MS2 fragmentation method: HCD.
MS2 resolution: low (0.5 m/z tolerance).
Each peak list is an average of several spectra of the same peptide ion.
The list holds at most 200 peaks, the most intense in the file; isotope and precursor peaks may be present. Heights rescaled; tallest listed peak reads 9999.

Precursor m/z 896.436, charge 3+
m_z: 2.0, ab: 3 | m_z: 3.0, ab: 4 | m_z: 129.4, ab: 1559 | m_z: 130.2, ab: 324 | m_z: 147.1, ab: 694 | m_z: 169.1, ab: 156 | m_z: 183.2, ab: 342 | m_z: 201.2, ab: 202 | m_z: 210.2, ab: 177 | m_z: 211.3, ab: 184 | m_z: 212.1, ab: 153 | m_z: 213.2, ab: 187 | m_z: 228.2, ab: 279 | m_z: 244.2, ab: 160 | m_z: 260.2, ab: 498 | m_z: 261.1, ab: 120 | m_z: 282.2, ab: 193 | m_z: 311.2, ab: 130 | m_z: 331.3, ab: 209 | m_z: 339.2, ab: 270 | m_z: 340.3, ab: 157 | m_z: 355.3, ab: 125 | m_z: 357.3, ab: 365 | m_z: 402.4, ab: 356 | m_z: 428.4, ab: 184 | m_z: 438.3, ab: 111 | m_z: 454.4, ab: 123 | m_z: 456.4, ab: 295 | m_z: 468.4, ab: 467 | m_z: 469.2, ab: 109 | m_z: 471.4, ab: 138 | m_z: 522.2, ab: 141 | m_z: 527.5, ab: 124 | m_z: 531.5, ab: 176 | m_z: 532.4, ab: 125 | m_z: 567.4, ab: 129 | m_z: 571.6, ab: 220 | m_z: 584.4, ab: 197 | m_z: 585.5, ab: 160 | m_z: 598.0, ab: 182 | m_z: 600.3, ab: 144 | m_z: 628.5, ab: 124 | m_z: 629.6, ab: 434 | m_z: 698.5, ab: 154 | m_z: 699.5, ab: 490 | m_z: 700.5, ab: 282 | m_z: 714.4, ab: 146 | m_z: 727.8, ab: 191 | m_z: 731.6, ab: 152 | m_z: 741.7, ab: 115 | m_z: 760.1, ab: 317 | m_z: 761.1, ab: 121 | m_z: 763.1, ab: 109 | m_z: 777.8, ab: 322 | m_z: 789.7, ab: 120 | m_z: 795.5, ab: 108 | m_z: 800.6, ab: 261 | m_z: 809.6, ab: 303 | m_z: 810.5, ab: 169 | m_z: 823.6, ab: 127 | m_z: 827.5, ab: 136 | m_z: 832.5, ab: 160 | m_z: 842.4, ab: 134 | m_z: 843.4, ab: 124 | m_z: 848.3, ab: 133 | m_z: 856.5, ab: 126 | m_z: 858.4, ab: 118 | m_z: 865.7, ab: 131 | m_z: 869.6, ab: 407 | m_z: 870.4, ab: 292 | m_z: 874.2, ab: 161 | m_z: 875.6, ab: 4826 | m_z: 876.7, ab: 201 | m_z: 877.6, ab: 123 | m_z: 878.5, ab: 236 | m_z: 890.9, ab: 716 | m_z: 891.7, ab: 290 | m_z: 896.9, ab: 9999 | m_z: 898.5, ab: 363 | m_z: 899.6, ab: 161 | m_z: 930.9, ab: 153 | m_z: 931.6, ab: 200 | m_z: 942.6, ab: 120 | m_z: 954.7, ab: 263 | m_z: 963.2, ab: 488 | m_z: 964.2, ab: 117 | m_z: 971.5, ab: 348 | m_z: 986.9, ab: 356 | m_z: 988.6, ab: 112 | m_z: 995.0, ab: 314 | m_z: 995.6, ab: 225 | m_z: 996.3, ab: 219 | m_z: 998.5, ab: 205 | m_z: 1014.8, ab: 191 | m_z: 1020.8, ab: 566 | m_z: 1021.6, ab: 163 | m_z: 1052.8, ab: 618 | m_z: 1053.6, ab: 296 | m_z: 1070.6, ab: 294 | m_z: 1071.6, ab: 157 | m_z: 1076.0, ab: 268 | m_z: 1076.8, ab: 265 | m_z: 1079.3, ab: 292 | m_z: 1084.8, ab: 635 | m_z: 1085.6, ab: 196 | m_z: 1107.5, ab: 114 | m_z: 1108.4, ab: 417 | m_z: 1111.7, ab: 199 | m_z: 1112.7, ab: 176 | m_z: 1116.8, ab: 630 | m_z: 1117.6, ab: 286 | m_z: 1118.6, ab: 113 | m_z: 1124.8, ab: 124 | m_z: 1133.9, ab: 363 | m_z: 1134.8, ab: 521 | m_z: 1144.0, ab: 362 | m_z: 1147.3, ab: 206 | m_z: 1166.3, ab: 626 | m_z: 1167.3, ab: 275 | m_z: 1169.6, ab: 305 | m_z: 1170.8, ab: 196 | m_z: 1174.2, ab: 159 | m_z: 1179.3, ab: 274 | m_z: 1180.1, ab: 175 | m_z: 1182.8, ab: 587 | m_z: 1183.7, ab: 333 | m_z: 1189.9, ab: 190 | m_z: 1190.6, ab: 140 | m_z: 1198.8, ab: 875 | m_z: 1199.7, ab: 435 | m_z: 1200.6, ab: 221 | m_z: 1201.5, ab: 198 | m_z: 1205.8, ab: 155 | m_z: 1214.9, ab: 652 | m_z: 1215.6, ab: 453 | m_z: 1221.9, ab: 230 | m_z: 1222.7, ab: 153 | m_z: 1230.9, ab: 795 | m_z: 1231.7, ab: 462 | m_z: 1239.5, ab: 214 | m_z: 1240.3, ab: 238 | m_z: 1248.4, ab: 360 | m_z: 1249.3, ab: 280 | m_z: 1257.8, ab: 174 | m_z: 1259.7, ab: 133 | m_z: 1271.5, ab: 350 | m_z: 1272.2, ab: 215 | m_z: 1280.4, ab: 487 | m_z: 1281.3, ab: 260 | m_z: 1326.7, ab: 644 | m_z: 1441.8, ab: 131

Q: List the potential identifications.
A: KVEVQDQNEVGGM[Oxidation]PSRQEEEAAIK
Confidence: almost certain, 99%

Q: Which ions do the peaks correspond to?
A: 147.1 -> y1, 260.2 -> y2, 331.3 -> y3, 402.4 -> y4, 531.5 -> y5, 1257.8 -> y11, 629.6 -> y11^2, 1052.8 -> y19^2, 1116.8 -> y20^2, 1166.3 -> y21^2, 1230.9 -> y22^2, 1280.4 -> y23^2, 228.2 -> b2, 357.3 -> b3, 456.4 -> b4, 584.4 -> b5, 699.5 -> b6, 827.5 -> b7, 1169.6 -> b10, 1214.9 -> b22^2, 1134.8 -> b20-18^2, 129.4 -> y4-17^3 or y1-18, 890.9 -> parent-18^3, 700.5 -> b6+i

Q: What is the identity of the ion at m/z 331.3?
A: The peak at m/z 331.3 is the ion y3, which here means the last 3 residues (AIK), charge 1+.